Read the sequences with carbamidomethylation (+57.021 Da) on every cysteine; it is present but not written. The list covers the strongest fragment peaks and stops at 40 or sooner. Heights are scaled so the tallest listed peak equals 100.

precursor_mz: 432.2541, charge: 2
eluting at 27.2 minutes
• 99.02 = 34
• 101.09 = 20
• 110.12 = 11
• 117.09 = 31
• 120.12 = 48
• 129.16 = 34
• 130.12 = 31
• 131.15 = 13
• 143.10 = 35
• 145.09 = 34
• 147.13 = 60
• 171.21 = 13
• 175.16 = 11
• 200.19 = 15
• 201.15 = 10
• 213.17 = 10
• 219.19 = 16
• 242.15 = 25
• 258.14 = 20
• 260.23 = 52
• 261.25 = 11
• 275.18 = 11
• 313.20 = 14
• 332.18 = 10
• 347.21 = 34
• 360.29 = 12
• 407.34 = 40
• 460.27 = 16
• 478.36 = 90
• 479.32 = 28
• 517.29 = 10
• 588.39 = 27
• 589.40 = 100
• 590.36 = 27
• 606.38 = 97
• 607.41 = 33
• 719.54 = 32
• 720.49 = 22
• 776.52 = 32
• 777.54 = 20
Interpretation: SGLQAFLK (high)
Chemical formula: C40H66N10O11 | Calculated monoisotopic mass: 862.4913 Da | Mass error: +2.8 ppm | Explained intensity: 60% | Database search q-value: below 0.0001 | From protein: Uncharacterized protein (Nmar_1723, A9A2U2) | Position in protein: 16-23 | Order not shown by the fragments: none
Assigned peaks:
117.09,a(2)
120.12,Imm-F
129.16,y(1)-H2O
145.09,b(2)
147.13,y(1)
242.15,y(2)-H2O
258.14,b(3)
260.23,y(2)
360.29,y(6)(2+)
407.34,y(3)
478.36,y(4)
479.32,y(4) isotope
588.39,y(5)-H2O
606.38,y(5)
607.41,y(5) isotope
719.54,y(6)
776.52,y(7)
777.54,y(7) isotope

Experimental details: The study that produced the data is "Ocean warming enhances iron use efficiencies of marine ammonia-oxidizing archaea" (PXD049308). The biological material was derived from Nitrosopumilus maritimus SCM1. Sample conditions: strain: SCM1; material: whole cells; medium: trace metal clean medium with 1 mM ammonia. Digested with trypsin. The instrument was Orbitrap Fusion. Fragment m/z values are accurate only to about 0.5.